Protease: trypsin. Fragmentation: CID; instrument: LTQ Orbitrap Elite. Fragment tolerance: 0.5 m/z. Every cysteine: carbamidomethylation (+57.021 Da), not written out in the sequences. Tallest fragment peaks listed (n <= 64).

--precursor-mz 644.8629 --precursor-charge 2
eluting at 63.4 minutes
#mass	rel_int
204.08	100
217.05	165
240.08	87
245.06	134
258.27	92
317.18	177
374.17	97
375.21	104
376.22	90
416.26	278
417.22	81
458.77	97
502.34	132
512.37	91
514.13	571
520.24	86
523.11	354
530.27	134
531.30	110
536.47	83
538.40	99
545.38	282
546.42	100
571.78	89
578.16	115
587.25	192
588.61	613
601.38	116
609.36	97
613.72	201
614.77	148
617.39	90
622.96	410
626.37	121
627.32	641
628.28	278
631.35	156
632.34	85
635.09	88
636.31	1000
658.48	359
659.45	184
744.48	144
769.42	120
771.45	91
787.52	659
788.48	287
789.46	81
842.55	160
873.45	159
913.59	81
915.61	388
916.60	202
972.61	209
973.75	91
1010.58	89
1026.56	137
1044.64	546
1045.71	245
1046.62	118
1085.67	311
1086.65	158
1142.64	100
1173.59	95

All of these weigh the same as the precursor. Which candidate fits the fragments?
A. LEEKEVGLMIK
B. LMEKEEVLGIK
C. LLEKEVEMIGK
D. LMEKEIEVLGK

LMEKEIEVLGK (D). Ion matches (b and y): 5 for A, 15 for B, 9 for C and 21 for D.

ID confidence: 0.99
Annotated peaks: y2 at 204.08, y3 at 317.18, y4 at 416.26, y5 at 545.38, y6 at 658.48, y7 at 787.52, y8 at 915.61, y9 at 1044.64, y9(2+) at 523.11, y10(2+) at 588.61, b2 at 245.06, b3 at 374.17, b4 at 502.34, b5 at 631.35, b6 at 744.48, b7 at 873.45, b8 at 972.61, b9 at 1085.67, b10 at 1142.64, p-H2O(2+) at 636.31, y4+i at 417.22, y5+i at 546.42, b5+i at 632.34, y6+i at 659.45, y7+i at 788.48, y8+i at 916.60, b8+i at 973.75, y9+i at 1045.71, b9+i at 1086.65